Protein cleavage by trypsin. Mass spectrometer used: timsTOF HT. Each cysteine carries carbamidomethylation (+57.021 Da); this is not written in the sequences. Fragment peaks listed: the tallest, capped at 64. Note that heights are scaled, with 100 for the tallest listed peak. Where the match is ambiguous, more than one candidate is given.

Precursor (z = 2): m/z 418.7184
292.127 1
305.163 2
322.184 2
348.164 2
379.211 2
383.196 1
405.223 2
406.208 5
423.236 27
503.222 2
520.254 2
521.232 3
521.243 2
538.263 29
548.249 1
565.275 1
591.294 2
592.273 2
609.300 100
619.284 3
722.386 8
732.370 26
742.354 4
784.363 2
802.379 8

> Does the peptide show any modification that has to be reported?
No modifications to list.

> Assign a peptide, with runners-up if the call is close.
NLADTFR
Match confidence: very strong

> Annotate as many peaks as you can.
305.163 y2-NH3+; 405.223 y3-H2O+; 406.208 y3-NH3+; 423.236 y3+; 520.254 y4-H2O+; 521.232 y4-NH3+; 538.263 y4+; 591.294 y5-H2O+; 592.273 y5-NH3+; 609.300 y5+; 722.386 y6+

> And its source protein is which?
Internal (Core) protein (A0A6M4B765, Pseudomonas phage), residues 143 to 149.

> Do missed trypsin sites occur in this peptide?
Missed cleavages: none.